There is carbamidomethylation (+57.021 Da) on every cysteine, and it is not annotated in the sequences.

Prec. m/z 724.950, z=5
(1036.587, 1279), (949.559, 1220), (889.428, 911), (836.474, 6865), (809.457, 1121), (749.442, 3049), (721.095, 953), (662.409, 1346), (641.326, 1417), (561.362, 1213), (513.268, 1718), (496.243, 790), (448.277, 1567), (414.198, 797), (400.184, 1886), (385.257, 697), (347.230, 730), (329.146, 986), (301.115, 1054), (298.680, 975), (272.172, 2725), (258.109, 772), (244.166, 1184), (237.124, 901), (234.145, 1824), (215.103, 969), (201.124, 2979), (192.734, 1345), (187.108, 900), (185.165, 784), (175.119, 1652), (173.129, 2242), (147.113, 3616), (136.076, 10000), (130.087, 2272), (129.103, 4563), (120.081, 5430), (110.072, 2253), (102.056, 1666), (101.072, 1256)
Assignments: 101.07 -> immonium Q, 102.06 -> immonium E, 129.10 -> y1-H2O, 130.09 -> y1-NH3, 136.08 -> immonium Y, 147.11 -> y1, 173.13 -> internal VT-CO, 187.11 -> a2, 201.12 -> internal VT, 215.10 -> b2, 234.15 -> y2, 258.11 -> internal QE, 301.12 -> internal DNA, 329.15 -> b3, 347.23 -> y3, 400.18 -> b4, 414.20 -> internal DNAL, 448.28 -> y4, 496.24 -> b5-NH3, 513.27 -> b5, 561.36 -> y5, 641.33 -> b6, 662.41 -> y6, 749.44 -> y7, 836.47 -> y8, 949.56 -> y9, 1036.59 -> y10
Top hit: VDNALQSGNSQESVTEQDSKDSTYSLSSTLTLSK at M+1
ID confidence: fairly confident
Other candidates: none found
Modifications: none | Molecular formula: C148H243N41O64 | Theoretical neutral mass: 3618.7021 Da | Intensity explained: 74% | Bond coverage: 15 of 33 | Precursor neutral mass: 3619.714 Da (M+1 peak)

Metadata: Organism: Homo sapiens. The sample: material: blood plasma; clinical group: obesity; extract: undepleted plasma digest. Enzyme used for proteolysis: trypsin. Precursor fragmentation: HCD.